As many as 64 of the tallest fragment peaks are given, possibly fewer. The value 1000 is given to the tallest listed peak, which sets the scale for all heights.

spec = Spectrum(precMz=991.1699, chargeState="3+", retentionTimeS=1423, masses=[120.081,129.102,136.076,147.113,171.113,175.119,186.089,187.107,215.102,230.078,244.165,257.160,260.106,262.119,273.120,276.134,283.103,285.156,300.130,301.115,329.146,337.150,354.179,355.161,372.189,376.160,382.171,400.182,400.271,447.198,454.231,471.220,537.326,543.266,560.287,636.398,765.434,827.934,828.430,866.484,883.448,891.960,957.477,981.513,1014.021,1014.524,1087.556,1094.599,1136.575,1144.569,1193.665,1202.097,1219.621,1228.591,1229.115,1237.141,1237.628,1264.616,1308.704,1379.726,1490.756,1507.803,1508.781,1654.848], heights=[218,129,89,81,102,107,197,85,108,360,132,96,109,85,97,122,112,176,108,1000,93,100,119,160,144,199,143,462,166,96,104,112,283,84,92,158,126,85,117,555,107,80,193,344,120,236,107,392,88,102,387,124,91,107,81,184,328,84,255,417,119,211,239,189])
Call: VDGGAVANNFLMQFQADVLDTEVHRPK (prob. 0.90)
Formula: C130H203N37O41S
Error: +7.4 ppm
Intensity explained: 78%
Bond coverage: 22 of 26
Annotated peaks: 120.081 = F immonium | 129.102 = y1-H2O | 147.113 = y1 | 171.113 = internal AV | 186.089 = internal AN | 187.107 = a2 | 215.102 = b2 | 230.078 = internal DGG | 244.165 = y2 | 260.106 = internal MQ | 262.119 = internal NF | 276.134 = internal QF | 285.156 = internal VAN | 300.130 = internal ANN | 301.115 = internal DGGA | 329.146 = b4 | 372.189 = a5 | 376.160 = internal NNF | 382.171 = b5-H2O | 400.182 = b5 | 400.271 = y3 | 447.198 = internal ANNF | 537.326 = y4 | 636.398 = y5 | 765.434 = y6 | 827.934 = y14 2+ | 828.430 = y14 2+ M+1 | 866.484 = y7 | 883.448 = y15-NH3 2+ | 891.960 = y15 2+ | 957.477 = y16 2+ | 981.513 = y8 | 1014.021 = y17 2+ | 1014.524 = y17 2+ M+1 | 1087.556 = y18 2+ | 1094.599 = y9 | 1144.569 = y19 2+ | 1193.665 = y10 | 1228.591 = y21-NH3 2+ | 1308.704 = y11 | 1379.726 = y12 | 1490.756 = y13-NH3 | 1507.803 = y13 | 1654.848 = y14

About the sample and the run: The sample material stems from Vibrio cholerae O1 biovar El Tor str. N16961. Membrane fractions of Vibrio cholerae wild type, a glpG deletion mutant and an rssP insertion mutant were compared by label-free proteomics. The aim was to find proteins that need the rhomboid proteases GlpG or RssP for membrane localization. Recorded for this sample: strain: N16961; material: membrane fraction; fraction: gel band 10. Digestion: trypsin. The spectra were recorded on Orbitrap Fusion Lumos.